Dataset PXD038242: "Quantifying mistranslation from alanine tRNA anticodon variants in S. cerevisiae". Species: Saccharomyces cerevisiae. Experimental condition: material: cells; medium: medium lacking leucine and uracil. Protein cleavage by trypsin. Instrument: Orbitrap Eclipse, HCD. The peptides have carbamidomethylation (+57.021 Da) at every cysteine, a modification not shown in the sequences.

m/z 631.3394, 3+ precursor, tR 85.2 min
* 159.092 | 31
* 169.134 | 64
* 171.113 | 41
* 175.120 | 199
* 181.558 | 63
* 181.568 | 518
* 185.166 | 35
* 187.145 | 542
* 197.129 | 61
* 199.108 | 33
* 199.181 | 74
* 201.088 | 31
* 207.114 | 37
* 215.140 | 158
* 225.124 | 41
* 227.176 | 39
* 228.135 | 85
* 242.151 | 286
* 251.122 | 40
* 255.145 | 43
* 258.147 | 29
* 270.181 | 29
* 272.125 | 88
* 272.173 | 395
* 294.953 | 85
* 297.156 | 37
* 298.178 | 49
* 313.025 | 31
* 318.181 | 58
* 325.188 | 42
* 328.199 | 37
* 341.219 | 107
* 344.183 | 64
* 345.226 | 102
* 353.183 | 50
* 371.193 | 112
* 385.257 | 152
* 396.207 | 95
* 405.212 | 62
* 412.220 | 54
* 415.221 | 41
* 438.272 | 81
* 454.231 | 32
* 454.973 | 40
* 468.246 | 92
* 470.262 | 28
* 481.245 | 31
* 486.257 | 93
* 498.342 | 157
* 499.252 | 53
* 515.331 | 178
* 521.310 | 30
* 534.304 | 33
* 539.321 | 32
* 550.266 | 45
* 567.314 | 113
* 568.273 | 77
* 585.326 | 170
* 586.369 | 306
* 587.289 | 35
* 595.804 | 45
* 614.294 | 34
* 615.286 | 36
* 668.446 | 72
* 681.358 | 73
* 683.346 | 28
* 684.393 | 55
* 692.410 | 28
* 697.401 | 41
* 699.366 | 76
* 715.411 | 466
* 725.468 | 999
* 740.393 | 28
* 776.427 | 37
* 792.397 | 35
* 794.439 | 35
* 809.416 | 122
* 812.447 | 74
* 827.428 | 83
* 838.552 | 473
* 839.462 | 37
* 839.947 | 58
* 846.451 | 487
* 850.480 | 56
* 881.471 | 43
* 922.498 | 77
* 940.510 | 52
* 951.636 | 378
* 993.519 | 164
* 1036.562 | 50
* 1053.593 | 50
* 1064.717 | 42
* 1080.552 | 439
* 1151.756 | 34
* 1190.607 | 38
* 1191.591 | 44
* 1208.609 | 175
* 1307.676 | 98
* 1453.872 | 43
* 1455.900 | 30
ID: TIEAAVVQSFMEAK[+42.0106]K[+42.0106]R
Assignment confidence: high, 90%
Next best: n/a
Molecular formula: C83H138N22O26S
Explained intensity: 46%
Cleavages seen: 14 of 15
Source protein: ATPase histone chaperone YTA7 (YTA7, P40340)
Organism: Saccharomyces cerevisiae
Measured neutral mass: 1890.996 Da
Stretches of unproven order: T1-I2
Peak annotations:
mz,ion
175.120,y1
187.145,a2
197.129,b2-H2O
215.140,b2
242.151,int. AAV
270.181,int. AVV
272.125,int. EAA
328.199,y2-NH3
341.219,int. AAVV
344.183,b3
345.226,y2
353.183,int. EAK[+42.0106]-H2O
371.193,int. EAK[+42.0106]
415.221,b4
468.246,b5-H2O
486.257,b5
515.331,y3
567.314,b6-H2O
585.326,b6
586.369,y4
595.804,y9-H2O++
684.393,b7
697.401,y5-H2O
715.411,y5
794.439,b8-H2O
812.447,b8
846.451,y6
881.471,b9-H2O
993.519,y7
1080.552,y8
1190.607,y9-H2O
1191.591,y9-NH3
1208.609,y9
1307.676,y10